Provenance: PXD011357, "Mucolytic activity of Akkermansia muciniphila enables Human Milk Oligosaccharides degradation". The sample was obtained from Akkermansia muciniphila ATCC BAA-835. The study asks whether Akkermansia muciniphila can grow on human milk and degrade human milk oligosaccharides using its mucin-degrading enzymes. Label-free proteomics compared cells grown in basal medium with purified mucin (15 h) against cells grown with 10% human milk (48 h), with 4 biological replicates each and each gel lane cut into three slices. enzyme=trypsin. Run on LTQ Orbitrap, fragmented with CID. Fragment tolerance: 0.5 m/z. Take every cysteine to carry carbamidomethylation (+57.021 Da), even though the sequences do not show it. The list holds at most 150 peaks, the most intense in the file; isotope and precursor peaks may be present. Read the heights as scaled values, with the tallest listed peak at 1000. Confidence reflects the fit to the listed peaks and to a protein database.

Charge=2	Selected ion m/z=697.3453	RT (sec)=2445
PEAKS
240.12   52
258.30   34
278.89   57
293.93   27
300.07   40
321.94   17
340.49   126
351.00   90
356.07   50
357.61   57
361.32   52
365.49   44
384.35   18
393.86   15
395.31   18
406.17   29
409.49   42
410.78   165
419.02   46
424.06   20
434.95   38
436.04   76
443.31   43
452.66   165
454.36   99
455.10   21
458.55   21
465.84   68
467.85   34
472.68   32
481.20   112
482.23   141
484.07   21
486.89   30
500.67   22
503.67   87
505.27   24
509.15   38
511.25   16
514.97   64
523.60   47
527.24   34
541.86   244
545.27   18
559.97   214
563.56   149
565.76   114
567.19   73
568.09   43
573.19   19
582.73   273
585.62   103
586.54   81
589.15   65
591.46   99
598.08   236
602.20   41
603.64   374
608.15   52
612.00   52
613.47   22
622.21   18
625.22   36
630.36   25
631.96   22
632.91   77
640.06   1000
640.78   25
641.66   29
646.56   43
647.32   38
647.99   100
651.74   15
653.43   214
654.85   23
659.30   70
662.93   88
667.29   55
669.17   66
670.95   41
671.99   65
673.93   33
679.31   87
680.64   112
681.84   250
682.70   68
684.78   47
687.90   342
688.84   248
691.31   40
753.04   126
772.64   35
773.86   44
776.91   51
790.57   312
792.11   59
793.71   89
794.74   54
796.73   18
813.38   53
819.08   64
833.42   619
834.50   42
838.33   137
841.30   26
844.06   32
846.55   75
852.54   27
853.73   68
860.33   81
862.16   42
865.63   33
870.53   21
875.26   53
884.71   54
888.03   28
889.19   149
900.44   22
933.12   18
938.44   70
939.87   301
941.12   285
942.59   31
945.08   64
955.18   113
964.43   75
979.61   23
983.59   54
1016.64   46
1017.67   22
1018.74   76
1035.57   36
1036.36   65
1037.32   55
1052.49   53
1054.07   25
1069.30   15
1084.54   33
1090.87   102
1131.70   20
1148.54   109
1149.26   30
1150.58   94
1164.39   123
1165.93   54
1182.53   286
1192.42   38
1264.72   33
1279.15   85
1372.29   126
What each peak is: precursor-H2O++ at 687.90, y6 at 790.57, y4 at 563.56, y8 at 1018.74, b7-H2O at 813.38, y10 at 1264.72, b4 at 505.27, y9-H2O at 1131.70
Peptide call: EDMEVVQQIFR
Est. probability: 0.90
Not ruled out: none
Modifications: none
Calculated monoisotopic mass: 1392.6708 Da
Matched intensity: 8%
Cleavages seen: 5 of 10
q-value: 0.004
Protein's organism: Akkermansia muciniphila